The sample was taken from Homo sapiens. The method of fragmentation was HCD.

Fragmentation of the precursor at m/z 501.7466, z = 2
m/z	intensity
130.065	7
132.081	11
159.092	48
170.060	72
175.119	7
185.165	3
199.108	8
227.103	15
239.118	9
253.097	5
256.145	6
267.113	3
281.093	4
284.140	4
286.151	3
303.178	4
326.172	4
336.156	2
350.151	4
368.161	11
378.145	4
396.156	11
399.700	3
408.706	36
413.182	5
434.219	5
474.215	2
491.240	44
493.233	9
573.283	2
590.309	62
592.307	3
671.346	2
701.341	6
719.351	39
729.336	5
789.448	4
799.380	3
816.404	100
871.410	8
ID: WPEVGMQR
Probability correct: 99%
Modifications: none
Monoisotopic mass: 1001.4753 Da
Precursor error: +3.3 ppm
Share of listed intensity explained: 71%
Source protein: Tyrosine-protein phosphatase non-receptor type 6 (PTPN6, P29350)
Location: 365-372
Fragment assignments:
  159.092 immonium W
  175.119 y1
  199.108 int PE-CO
  227.103 int PE
  256.145 a2
  284.140 b2
  286.151 y2-NH3
  303.178 y2
  326.172 int PEV
  399.700 y7-H2O^2
  408.706 y7^2
  413.182 b3
  434.219 y3
  474.215 y4-NH3
  491.240 y4
  493.233 parent-NH3^2
  573.283 y5-NH3
  590.309 y5
  701.341 y6-H2O
  719.351 y6
  799.380 y7-NH3
  816.404 y7